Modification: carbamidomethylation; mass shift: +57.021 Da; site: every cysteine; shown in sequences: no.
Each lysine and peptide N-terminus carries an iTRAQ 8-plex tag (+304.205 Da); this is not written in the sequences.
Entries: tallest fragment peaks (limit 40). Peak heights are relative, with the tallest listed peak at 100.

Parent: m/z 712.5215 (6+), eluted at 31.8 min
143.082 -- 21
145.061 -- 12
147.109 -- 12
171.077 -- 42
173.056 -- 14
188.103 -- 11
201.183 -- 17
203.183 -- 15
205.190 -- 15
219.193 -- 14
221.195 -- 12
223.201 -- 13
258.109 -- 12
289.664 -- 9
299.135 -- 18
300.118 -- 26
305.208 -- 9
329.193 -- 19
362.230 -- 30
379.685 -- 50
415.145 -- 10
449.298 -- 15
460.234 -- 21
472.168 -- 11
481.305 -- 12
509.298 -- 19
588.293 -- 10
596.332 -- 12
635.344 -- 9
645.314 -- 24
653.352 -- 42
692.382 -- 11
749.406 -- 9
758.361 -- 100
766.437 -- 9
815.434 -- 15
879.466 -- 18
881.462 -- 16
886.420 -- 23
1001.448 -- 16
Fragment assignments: -
Peptide: none found
Observed mass: 4269.085 Da

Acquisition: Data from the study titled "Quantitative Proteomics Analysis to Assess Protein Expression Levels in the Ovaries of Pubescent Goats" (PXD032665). The material is from Capra hircus. The sample: strain: Anhui white goat; material: ovary; itraq mix: prepubertal and pubertal ovaries. The protein sample was treated with trypsin for digestion. The measurements were made on Q Exactive HF.